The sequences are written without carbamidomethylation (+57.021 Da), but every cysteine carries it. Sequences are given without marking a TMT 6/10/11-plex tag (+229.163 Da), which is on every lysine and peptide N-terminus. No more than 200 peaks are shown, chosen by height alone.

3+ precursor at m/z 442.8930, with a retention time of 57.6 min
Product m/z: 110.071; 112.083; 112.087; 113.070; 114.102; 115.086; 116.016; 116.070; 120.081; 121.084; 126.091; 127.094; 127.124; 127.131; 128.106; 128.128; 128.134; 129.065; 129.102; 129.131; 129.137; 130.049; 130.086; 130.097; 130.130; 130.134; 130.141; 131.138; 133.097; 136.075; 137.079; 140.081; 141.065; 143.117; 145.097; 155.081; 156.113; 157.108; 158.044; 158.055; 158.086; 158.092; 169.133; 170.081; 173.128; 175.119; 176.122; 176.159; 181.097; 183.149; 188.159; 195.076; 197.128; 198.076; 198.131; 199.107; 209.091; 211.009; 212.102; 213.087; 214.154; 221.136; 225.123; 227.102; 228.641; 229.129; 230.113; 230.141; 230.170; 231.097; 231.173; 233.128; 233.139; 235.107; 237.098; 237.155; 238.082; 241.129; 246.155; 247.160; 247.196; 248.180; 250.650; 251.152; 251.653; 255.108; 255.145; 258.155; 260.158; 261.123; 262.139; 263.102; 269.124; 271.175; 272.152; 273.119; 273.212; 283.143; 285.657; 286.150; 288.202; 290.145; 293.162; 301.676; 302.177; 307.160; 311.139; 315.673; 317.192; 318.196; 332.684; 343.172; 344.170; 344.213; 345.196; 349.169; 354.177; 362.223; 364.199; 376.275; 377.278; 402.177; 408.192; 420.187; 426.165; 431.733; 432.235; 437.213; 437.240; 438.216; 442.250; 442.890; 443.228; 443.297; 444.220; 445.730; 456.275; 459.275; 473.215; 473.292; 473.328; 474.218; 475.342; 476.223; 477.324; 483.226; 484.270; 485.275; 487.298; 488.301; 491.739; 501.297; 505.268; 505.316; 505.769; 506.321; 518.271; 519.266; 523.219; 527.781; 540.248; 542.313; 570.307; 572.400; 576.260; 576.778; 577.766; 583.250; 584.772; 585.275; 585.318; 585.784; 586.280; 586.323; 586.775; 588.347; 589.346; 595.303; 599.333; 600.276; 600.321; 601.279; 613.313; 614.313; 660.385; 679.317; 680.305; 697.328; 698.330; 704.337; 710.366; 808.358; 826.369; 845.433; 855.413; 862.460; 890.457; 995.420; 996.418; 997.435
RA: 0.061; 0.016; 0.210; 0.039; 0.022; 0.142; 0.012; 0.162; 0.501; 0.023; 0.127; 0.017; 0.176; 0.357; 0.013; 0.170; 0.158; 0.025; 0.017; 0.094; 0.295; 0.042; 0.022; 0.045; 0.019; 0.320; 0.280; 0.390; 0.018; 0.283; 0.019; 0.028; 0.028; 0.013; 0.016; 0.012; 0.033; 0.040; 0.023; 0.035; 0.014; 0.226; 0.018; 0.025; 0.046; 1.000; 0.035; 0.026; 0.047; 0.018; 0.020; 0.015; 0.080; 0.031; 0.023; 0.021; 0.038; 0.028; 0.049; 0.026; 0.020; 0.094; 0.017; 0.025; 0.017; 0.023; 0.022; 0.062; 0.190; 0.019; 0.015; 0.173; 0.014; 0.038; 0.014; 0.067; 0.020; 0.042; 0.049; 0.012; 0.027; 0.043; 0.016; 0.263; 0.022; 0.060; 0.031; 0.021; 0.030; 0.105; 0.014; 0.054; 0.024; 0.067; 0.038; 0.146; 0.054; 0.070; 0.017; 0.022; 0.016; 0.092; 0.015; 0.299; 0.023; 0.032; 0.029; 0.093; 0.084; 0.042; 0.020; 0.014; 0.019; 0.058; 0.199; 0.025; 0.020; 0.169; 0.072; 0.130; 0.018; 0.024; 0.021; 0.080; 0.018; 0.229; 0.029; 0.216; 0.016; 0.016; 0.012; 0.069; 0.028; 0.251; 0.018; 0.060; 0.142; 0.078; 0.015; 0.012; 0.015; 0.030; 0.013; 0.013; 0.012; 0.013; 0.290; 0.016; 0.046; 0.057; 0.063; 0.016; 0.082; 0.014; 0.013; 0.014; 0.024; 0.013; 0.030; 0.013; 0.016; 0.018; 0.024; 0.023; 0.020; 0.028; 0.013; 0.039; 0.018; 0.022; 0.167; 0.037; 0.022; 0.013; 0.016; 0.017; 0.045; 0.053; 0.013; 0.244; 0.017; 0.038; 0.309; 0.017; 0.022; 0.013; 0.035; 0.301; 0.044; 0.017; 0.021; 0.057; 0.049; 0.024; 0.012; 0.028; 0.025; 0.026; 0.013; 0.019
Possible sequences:
1. DREPYFDR - 99%
Modified residues: only the fixed ones
Matched intensity: 62%
Backbone bonds with an ion: 7 of 7
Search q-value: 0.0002
Species: Homo sapiens
Order taken from the database: none
Assignments: 175.119 y1 | 290.145 y2 | 437.213 y3 | 600.276 y4 | 697.328 y5 | 349.169 y5(2+) | 826.369 y6 | 491.739 y7(2+) | 345.196 b1 | 501.297 b2 | 251.152 b2(2+) | 315.673 b3(2+) | 364.199 b4(2+) | 890.457 b5 | 445.730 b5(2+) | 519.266 b6(2+) | 576.778 b7(2+) | 157.108 y1-H2O | 158.092 y1-NH3 | 273.119 y2-NH3 | 420.187 y3-NH3 | 583.250 y4-NH3 | 679.317 y5-H2O | 680.305 y5-NH3 | 808.358 y6-H2O | 483.226 y7-NH3(2+) | 484.270 b2-NH3 | 613.313 b3-NH3 | 307.160 b3-NH3(2+) | 710.366 b4-NH3 | 862.460 a5 | 442.890 p(3+) | 199.107 EP-CO internal | 209.091 EP-H2O internal | 227.102 EP internal | 233.128 PY-CO internal | 235.107 FD-CO internal | 258.155 RE-CO internal | 261.123 PY internal | 263.102 FD internal | 283.143 YF-CO internal | 286.150 RE internal | 311.139 YF internal | 408.192 PYF internal | 426.165 YFD internal | 523.219 PYFD internal | 112.087 immonium R-NH3 | 120.081 immonium F | 136.075 immonium Y | 230.170 whole tag | 127.124 reporter | 127.131 reporter | 128.128 reporter | 128.134 reporter | 129.131 reporter | 129.137 reporter | 130.130 reporter | 130.134 reporter | 130.141 reporter | 131.138 reporter | 121.084 immonium F M+1 | 137.079 immonium Y M+1 | 176.122 y1 M+1 | 231.173 whole tag M+1 | 251.653 b2(2+) M+1 | 438.216 y3 M+1 | 443.228 p(3+) M+1 | 485.275 b2-NH3 M+1 | 601.279 y4 M+1 | 614.313 b3-NH3 M+1 | 698.330 y5 M+1

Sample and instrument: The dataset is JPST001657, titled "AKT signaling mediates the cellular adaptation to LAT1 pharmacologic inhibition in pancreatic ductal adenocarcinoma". The sample material stems from Homo sapiens. Experimental condition: strain: MIA PaCa-2; material: cells. The proteins underwent trypsin digestion. MS instrument: Q Exactive.